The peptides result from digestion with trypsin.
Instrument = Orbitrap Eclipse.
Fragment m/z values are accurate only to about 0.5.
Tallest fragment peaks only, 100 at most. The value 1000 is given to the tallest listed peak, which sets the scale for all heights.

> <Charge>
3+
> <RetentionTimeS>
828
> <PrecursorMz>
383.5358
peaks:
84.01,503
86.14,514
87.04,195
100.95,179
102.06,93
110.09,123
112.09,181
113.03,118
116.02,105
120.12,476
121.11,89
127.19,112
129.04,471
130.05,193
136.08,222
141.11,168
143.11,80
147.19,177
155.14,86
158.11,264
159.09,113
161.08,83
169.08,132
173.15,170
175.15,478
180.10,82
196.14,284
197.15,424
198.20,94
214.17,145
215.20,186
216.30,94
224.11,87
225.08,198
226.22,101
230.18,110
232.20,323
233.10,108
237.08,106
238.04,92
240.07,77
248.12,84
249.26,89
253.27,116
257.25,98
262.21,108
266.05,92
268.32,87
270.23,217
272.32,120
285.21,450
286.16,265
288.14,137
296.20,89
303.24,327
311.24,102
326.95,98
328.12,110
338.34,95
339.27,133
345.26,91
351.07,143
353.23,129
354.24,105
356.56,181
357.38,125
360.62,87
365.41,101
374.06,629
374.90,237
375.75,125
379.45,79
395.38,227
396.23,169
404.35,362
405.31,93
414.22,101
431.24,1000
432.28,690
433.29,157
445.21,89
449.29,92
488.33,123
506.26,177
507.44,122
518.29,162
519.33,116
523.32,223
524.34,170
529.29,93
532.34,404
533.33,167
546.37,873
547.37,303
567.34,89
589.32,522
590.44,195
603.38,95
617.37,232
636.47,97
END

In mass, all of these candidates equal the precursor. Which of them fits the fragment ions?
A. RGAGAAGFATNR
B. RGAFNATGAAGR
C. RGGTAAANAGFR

RGAFNATGAAGR, choice B. Matched b and y ions per candidate: 6 for A, 14 for B and 7 for C.

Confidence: firm
Interpreted peaks: {"120.12": "immonium F", "175.15": "y1", "196.14": "b2-H2O", "197.15": "b2-NH3", "214.17": "b2 or y2-H2O", "232.20": "y2", "257.25": "a3", "285.21": "b3", "303.24": "y3", "379.45": "b8-H2O++", "414.22": "b4-H2O or y5-NH3", "431.24": "y5", "532.34": "y6", "533.33": "y6 M+1", "546.37": "b5", "547.37": "b5 M+1", "603.38": "y7", "617.37": "b6"}